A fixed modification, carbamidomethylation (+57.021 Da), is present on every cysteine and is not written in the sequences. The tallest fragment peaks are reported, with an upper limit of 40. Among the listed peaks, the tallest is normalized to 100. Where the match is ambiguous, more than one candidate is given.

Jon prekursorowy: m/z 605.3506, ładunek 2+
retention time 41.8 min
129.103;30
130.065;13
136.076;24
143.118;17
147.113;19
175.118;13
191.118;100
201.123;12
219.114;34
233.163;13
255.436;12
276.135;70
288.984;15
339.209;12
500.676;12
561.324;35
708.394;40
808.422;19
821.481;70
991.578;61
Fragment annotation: y1 = 147.113, y5 = 561.324, y6 = 708.394, y7 = 821.481, y9 = 991.578, b2 = 219.114, b3 = 276.135, y1-H2O = 129.103, a2 = 191.118
Proposed sequence: AFGILFSDIVK
Chance of being right: 99%
PTMs: none
Formula: C59H92N12O15
Monoisotopic mass: 1208.6805 Da
Mass error: +5.1 ppm
Measured neutral mass: 1208.687 Da

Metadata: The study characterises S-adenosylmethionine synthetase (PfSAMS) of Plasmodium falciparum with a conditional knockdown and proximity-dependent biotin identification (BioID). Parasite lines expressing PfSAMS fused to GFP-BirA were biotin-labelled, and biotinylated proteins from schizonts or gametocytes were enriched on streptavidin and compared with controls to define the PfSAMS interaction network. The proteins had been digested by trypsin. The method of fragmentation was HCD.